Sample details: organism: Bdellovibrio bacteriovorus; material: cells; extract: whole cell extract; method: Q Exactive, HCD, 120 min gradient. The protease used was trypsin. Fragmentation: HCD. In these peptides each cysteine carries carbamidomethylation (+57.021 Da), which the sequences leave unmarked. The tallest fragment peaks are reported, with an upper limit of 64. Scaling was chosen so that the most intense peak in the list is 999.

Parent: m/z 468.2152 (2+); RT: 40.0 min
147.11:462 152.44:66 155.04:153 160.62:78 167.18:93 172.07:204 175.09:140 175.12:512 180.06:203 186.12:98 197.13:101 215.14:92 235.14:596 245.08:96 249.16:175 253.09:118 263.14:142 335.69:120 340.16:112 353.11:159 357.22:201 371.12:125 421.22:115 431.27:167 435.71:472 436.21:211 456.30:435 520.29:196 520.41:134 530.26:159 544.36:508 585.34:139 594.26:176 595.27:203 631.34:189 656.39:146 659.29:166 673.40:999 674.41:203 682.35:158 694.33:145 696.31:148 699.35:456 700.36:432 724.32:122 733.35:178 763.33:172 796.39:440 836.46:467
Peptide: GNDEVM(ox)VR 0.90
Precursor error: -2.1 ppm
Share of listed intensity explained: 21%
Protein: Aconitate hydratase (B9G79_03475, A0A1Z3N5E4)
Location: 714-721
Neutral mass: 934.416 Da
Order not fixed by the main ion series: G1-N2, D3-E4, M6-V7
Fragment annotation:
147.11 462 unknown
152.44 66 unknown
155.04 153 b2-NH3
160.62 78 unknown
167.18 93 unknown
172.07 204 b2
175.09 140 unknown
175.12 512 y1
180.06 203 unknown
186.12 98 unknown
197.13 101 unknown
215.14 92 unknown
235.14 596 unknown
245.08 96 unknown
249.16 175 unknown
253.09 118 unknown
263.14 142 unknown
335.69 120 unknown
340.16 112 unknown
353.11 159 unknown
357.22 201 y3-CH4SO
371.12 125 unknown
421.22 115 y3
431.27 167 unknown
435.71 472 unknown
436.21 211 unknown
456.30 435 y4-CH4SO
520.29 196 y4
520.41 134 unknown
530.26 159 unknown
544.36 508 unknown
585.34 139 y5-CH4SO
594.26 176 unknown
595.27 203 unknown
631.34 189 unknown
656.39 146 unknown
659.29 166 unknown
673.40 999 unknown
674.41 203 unknown
682.35 158 unknown
694.33 145 unknown
696.31 148 unknown
699.35 456 unknown
700.36 432 y6-CH4SO
724.32 122 unknown
733.35 178 unknown
763.33 172 unknown
796.39 440 unknown
836.46 467 unknown